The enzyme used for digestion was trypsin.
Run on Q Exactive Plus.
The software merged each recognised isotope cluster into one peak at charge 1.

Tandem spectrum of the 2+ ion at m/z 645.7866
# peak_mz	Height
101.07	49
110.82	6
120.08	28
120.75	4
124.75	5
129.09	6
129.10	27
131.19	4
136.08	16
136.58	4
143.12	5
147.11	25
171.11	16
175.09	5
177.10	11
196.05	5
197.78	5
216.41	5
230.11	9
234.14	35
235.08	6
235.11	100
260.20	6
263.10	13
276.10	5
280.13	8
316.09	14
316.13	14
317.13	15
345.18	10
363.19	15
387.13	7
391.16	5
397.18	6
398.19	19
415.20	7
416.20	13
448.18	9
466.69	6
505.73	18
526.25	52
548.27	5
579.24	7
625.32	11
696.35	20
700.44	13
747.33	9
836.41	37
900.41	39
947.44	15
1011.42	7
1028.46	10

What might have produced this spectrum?
DFQGM(+15.99)AVYESK (confidence 0.99)

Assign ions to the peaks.
101.07 -> imm(Q) | 120.08 -> imm(F) | 129.10 -> y1-H2O | 136.08 -> imm(Y) | 143.12 -> internal AV-CO | 147.11 -> y1 | 171.11 -> internal AV | 234.14 -> y2 | 235.11 -> a2 | 263.10 -> b2 | 276.10 -> internal GM(+15.99)A | 345.18 -> y3-H2O | 363.19 -> y3 | 391.16 -> b3 | 448.18 -> b4 | 505.73 -> y9-H2O++ | 526.25 -> y4 | 625.32 -> y5 | 696.35 -> y6 | 836.41 -> y8-CH4SO | 900.41 -> y8 | 1028.46 -> y9